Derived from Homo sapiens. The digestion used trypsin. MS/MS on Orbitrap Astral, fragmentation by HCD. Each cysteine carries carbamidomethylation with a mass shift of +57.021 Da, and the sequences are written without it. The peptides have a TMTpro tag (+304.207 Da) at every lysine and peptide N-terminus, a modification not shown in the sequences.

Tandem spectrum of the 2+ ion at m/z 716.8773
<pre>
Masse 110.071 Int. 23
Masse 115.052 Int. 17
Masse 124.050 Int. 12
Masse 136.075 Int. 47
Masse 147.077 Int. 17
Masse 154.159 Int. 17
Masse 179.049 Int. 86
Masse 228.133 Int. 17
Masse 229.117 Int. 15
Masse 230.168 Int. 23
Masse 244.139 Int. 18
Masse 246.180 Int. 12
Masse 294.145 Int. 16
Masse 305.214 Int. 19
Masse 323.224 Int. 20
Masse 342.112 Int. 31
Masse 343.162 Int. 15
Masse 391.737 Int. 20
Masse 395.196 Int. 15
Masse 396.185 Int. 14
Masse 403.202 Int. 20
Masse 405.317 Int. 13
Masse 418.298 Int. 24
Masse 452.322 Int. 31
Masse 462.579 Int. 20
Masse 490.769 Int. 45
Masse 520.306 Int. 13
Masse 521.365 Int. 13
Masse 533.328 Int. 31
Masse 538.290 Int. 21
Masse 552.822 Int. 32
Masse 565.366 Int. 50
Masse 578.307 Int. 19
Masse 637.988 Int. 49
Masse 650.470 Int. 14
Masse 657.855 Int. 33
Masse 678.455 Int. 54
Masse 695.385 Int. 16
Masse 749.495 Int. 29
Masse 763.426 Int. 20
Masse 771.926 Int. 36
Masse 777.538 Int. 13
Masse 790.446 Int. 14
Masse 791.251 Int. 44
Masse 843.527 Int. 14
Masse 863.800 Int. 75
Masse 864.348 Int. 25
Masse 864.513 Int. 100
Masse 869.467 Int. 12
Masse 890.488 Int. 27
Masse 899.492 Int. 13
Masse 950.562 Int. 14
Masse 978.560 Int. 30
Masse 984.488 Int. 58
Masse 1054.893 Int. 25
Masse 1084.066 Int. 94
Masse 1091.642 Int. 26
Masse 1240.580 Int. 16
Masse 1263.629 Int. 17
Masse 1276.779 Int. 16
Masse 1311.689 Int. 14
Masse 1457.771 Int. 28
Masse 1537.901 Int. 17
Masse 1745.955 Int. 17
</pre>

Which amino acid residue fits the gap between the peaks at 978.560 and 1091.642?
Gap: 113.082 | Match: leucine or isoleucine (L/I) | Residue mass: 113.084

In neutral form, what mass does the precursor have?
It comes to 1431.740 Da, via (m/z − 1.00728) × 2.

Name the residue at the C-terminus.
Cysteine (C)

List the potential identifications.
FLLADNLYC
Confidence: very high

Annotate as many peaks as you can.
136.08 → imm Y
179.05 → y(1)
305.21 → tag ion
342.11 → y(2)
343.16 → internal-DNL
565.37 → b(2)
678.46 → b(3)
749.50 → b(4)
864.51 → b(5)
950.56 → a(6)
978.56 → b(6)
1091.64 → b(7)

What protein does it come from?
Prefoldin subunit 3 (VBP1, P61758), residues 105 to 113.

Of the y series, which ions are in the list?
y1 and y2.